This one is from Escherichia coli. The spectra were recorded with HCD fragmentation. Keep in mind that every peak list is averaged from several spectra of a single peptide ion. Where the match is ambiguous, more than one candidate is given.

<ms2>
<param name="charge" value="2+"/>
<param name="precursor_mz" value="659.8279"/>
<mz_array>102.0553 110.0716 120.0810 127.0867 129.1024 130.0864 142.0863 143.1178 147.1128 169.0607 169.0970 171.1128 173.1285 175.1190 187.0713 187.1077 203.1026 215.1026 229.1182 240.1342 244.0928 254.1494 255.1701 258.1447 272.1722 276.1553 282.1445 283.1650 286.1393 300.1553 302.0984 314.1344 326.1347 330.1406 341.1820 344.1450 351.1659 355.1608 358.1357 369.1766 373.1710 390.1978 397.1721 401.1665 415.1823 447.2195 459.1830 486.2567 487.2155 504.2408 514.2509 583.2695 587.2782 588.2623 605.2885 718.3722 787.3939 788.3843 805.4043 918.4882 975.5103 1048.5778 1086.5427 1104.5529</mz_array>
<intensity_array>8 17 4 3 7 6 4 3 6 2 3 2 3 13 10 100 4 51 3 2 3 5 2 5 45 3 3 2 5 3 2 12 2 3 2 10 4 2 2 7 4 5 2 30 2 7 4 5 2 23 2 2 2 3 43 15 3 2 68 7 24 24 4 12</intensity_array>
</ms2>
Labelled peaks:
* 102.06 = imm E
* 129.10 = y1-H2O
* 130.09 = y1-NH3
* 143.12 = int GI-CO
* 147.11 = y1
* 169.06 = int EG-H2O
* 171.11 = int GI
* 187.07 = int EG
* 187.11 = a2
* 215.10 = b2
* 229.12 = int VE
* 244.09 = int NE
* 258.14 = y2-H2O
* 276.16 = y2
* 282.14 = int EGI-H2O
* 286.14 = int VEG
* 300.16 = int EGI
* 326.13 = b3-H2O
* 330.14 = int TGGN
* 344.15 = b3
* 358.14 = int GGNE
* 373.17 = y3-NH3
* 390.20 = y3
* 401.17 = b4
* 447.22 = y4
* 486.26 = a5
* 487.22 = y5-NH3
* 504.24 = y5
* 514.25 = b5
* 583.27 = b6-H2O
* 587.28 = y6-H2O
* 588.26 = y6-NH3
* 605.29 = y6
* 718.37 = y7
* 787.39 = y8-H2O
* 788.38 = y8-NH3
* 805.40 = y8
* 918.49 = y9
* 975.51 = y10
* 1086.54 = y11-H2O
* 1104.55 = y11
Call: DVEGISITGGNEK
P(correct): 99%
Other contenders: -
Molecular formula: C54H91N15O23; Residues whose order the peaks leave open: D1-V2